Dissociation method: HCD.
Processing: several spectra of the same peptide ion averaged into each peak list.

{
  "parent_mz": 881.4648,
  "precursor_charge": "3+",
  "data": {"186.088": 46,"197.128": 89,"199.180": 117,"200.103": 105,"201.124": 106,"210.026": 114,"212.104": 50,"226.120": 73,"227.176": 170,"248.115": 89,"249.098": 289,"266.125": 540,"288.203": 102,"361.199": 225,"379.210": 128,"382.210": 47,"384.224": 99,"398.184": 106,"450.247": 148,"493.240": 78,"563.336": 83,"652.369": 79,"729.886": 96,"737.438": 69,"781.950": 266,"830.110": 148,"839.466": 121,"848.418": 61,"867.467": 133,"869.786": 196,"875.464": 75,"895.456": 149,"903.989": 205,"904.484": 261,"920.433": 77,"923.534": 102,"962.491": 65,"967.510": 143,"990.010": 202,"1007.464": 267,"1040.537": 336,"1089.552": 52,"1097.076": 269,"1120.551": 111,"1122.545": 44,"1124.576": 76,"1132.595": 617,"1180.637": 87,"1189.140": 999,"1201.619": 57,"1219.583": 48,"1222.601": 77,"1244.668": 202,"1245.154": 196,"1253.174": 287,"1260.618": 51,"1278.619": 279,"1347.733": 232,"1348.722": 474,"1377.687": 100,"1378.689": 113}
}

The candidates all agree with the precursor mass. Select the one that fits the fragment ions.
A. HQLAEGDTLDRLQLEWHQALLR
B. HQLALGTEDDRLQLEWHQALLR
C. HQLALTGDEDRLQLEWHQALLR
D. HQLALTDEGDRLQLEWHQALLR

C; HQLALTGDEDRLQLEWHQALLR.

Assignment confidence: 0.99
Ion assignments: 288.203 (y2), 737.438 (y6), 923.534 (y7), 781.950 (y12++), 839.466 (y13++), 903.989 (y14++), 990.010 (y16++), 1040.537 (y17++), 1097.076 (y18++), 1132.595 (y19++), 1189.140 (y20++), 1253.174 (y21++), 266.125 (b2), 379.210 (b3), 450.247 (b4), 563.336 (b5), 361.199 (b7++), 1180.637 (y20-NH3++), 1244.668 (y21-NH3++), 248.115 (b2-H2O), 249.098 (b2-NH3), 1219.583 (b11-NH3), 875.464 (p-H2O+++), 199.180 (int(LL-CO)), 200.103 (int(QA)), 227.176 (int(LL)), 904.484 (y14++ 13C), 1245.154 (y21-NH3++ 13C)